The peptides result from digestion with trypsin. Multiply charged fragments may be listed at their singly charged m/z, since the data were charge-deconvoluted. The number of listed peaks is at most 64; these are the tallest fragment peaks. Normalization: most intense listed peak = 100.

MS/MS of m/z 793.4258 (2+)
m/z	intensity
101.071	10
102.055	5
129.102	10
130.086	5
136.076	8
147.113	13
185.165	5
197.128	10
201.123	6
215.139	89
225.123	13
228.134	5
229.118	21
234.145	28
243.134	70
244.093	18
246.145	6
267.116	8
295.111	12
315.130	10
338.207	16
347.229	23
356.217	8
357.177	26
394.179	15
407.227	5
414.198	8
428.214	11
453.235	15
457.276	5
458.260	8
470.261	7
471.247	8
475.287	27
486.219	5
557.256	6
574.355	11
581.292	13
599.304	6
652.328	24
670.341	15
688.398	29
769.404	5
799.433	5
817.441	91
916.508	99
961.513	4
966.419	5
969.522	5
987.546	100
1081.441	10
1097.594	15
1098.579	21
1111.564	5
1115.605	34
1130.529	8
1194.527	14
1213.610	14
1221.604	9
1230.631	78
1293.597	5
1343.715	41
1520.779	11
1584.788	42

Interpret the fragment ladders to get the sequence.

The precursor m/z of 793.4258 at charge 2+ translates to a neutral mass of 1584.837 Da.

Beginning at water plus a proton (19.018), read the y ions from the C-terminus:
y1 147.113: +128.095 = K
y2 234.145: +87.032 = S
y3 347.229: +113.084 = L/I
y4 475.287: +128.058 = Q
y5 574.355: +99.068 = V
y6 688.398: +114.043 = N
y7 817.441: +129.043 = E
y8 916.508: +99.067 = V
y9 987.546: +71.038 = A
y10 1115.605: +128.059 = Q
y11 1230.631: +115.026 = D
y12 1343.715: +113.084 = L/I
MH+ minus the last y ion: 242.13 = a gap consistent with E + L/I, or K + N

b ions read from the N-terminal end; the starting point is a proton (1.007):
b2 243.134: +242.127 = a gap consistent with E + L/I, or K + N
b3 356.217: +113.083 = L/I
b4 471.247: +115.030 = D
b5 599.304: +128.057 = Q
b6 670.341: +71.037 = A
b7 769.404: +99.063 = V
b ion 1111.564: +342.160 = residues not identified by this step

Sequence with mass gaps: [gap 242.127]LDQAVENVQLSK. L stands for leucine or isoleucine, which have the same mass.

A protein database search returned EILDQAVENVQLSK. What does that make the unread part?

EI weighs 242.127, for the gap of 242.127.
Peptide mass: 1584.836 Da (calculated).

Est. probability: 0.99
Fragment assignments: Imm-Q (101.071); a1 (102.055); y1-H2O (129.102); y1-NH3 (130.086); y1 (147.113); LS internal (201.123); a2 (215.139); b2-H2O (225.123); VQ internal (228.134); LD internal (229.118); y2 (234.145); b2 (243.134); DQ internal (244.093); DQA internal (315.130); b3-H2O (338.207); y3 (347.229); b3 (356.217); LDQ internal (357.177); DQAV internal (414.198); LDQA internal (428.214); b4-H2O (453.235); y4-H2O (457.276); y4-NH3 (458.260); ILDQ internal (470.261); b4 (471.247); y4 (475.287); y5 (574.355); b5-H2O (581.292); b5 (599.304); b6-H2O (652.328); b6 (670.341); y6 (688.398); b7 (769.404); y7-H2O (799.433); y7 (817.441); y8 (916.508); y9 (987.546); y10-H2O (1097.594); y10-NH3 (1098.579); b10 (1111.564); y10 (1115.605); y11-NH3 (1213.610); b11-H2O (1221.604); y11 (1230.631); y12 (1343.715)